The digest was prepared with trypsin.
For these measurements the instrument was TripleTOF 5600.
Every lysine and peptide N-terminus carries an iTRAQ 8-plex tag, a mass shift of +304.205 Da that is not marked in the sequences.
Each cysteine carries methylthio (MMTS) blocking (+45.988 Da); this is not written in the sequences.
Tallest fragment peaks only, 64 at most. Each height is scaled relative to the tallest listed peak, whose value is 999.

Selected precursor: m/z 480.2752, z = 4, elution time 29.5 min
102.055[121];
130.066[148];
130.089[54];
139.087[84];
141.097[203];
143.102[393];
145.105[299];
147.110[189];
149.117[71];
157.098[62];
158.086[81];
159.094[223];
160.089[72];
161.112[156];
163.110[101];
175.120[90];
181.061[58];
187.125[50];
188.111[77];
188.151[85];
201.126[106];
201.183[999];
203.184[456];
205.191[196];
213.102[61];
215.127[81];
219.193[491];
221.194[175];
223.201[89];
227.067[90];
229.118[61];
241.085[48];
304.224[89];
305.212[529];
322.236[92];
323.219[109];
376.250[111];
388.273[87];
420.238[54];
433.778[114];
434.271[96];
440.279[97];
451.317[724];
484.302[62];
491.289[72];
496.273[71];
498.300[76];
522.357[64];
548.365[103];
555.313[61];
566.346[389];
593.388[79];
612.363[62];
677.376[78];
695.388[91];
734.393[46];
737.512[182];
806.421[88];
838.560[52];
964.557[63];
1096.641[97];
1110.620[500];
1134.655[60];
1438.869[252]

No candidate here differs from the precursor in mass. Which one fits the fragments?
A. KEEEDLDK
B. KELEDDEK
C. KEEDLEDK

C; KEEDLEDK.

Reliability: very high
Fragment annotation:
- y1, 451.317
- intact tag, 305.212
- b4, 1110.620
- y2, 566.346
- b1, 737.512
- immonium E, 102.055
- b2²⁺, 433.778
- y3, 695.388
- y3-H2O, 677.376
- b3²⁺, 498.300
- b5²⁺, 612.363
- a2, 838.560
- b7²⁺, 734.393